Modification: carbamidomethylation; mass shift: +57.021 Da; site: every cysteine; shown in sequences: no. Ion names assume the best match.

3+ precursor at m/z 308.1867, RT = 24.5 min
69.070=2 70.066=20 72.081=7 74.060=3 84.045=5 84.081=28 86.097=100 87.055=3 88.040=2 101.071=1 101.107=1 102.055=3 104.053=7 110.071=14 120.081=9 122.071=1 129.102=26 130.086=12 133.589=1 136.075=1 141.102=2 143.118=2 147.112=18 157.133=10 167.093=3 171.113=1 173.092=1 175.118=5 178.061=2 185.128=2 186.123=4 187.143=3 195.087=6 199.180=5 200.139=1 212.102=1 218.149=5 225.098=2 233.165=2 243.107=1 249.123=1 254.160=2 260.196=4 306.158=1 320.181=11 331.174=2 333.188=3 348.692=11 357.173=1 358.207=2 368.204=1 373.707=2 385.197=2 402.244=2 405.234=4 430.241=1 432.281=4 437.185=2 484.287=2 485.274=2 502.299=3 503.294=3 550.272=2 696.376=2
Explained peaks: 147.11 -> y1; 74.06 -> y1²⁺; 260.20 -> y2; 502.30 -> y4; 320.18 -> y5²⁺; 696.38 -> y6; 348.69 -> y6²⁺; 405.23 -> y7²⁺; 129.10 -> y1-H2O; 130.09 -> y1-NH3; 484.29 -> y4-H2O; 485.27 -> y4-NH3; 199.18 -> a2; 143.12 -> internal LG-CO; 167.09 -> internal GH-CO; 171.11 -> internal LG; 195.09 -> internal GH; 243.11 -> internal QN; 437.19 -> internal GHQN; 84.05 -> imm. Q-NH3; 84.08 -> imm. K-NH3; 86.10 -> imm. L/I; 87.06 -> imm. N; 101.07 -> imm. Q; 101.11 -> imm. K; 110.07 -> imm. H
Leading candidate: LLGHQNLK (very high, 99%)
Mods: none
Calculated mass: 921.5396 Da
From protein: Hyaluronan mediated motility receptor (HMMR, O75330)
Residues: 628-635
Organism: Homo sapiens

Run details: The biological material was derived from Homo sapiens. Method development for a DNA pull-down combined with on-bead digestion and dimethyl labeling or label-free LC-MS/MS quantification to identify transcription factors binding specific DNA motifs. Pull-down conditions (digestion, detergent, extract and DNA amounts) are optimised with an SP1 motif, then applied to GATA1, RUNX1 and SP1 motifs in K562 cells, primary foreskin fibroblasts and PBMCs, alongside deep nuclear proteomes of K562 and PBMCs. Digestion: trypsin. Fragmentation was carried out by HCD.